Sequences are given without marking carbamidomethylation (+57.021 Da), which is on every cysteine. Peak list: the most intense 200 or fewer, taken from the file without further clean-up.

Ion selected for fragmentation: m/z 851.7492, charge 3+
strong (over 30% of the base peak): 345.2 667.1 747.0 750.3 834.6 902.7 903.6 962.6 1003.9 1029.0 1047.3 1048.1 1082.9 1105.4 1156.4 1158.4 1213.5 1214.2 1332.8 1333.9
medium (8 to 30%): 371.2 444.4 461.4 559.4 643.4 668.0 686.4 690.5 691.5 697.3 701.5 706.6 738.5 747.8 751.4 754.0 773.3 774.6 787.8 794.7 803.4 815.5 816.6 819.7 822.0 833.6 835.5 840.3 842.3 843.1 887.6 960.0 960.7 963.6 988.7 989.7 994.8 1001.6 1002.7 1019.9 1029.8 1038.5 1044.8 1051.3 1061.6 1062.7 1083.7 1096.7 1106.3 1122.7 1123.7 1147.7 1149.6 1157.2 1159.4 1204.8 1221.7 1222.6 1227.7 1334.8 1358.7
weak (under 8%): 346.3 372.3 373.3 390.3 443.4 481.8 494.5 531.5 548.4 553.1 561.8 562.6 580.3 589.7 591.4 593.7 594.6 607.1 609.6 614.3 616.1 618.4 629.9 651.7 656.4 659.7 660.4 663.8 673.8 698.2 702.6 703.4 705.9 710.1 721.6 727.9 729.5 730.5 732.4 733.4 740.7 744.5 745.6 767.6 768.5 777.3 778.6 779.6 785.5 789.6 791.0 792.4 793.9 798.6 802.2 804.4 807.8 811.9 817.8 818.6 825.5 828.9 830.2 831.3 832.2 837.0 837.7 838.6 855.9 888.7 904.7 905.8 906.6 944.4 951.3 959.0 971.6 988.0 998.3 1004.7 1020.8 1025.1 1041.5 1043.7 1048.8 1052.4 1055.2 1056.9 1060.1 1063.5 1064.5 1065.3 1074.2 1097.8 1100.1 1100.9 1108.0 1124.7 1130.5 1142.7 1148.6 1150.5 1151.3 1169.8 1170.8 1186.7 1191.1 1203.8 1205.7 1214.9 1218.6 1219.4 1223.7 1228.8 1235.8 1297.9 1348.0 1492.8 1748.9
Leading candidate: KNFASSDTPLCPLCGSKMVDGIR
ID confidence: secure
Modified residues: only the fixed ones
Molecular formula: C107H177N31O35S3
Monoisotopic mass: 2552.2186 Da
Precursor error: +2.8 ppm
Share of listed intensity explained: 41%
Bond coverage: 15 of 22
Protein's organism: Bacillus subtilis
Neutral mass: 2552.226 Da
Residues whose order the peaks leave open: T8-L10, G15-K17, V19-D20, G21-R23
Peak identities: {"345.2": "y3", "390.3": "b3", "461.4": "b4", "548.4": "b5", "559.4": "y5", "667.1": "y12^2", "690.5": "y6", "691.5": "y6 isotope", "747.0": "y13^2", "750.3": "b7", "751.4": "b7 isotope", "794.7": "y14-H2O^2", "803.4": "y14^2 or y22-H2O^3", "887.6": "y8-H2O", "888.7": "y8-H2O isotope", "902.7": "y16^2", "960.0": "y17^2", "962.6": "y9", "963.6": "y9 isotope", "1003.9": "y18^2", "1047.3": "y19^2", "1061.6": "b10", "1062.7": "b10 isotope", "1082.9": "y20^2", "1105.4": "b20^2", "1122.7": "y10", "1123.7": "y10 isotope", "1156.4": "y21^2", "1213.5": "y22^2", "1221.7": "b11", "1222.6": "b11 isotope", "1235.8": "y11", "1332.8": "y12", "1333.9": "y12 isotope", "1492.8": "y13"}

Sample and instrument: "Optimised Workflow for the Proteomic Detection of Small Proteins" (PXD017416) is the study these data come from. The sample derives from Bacillus subtilis subsp. subtilis str. 168. The digesting enzyme was trypsin. Fragmentation was done with CID. Fragments were measured at unit resolution, so match them within 0.5 m/z.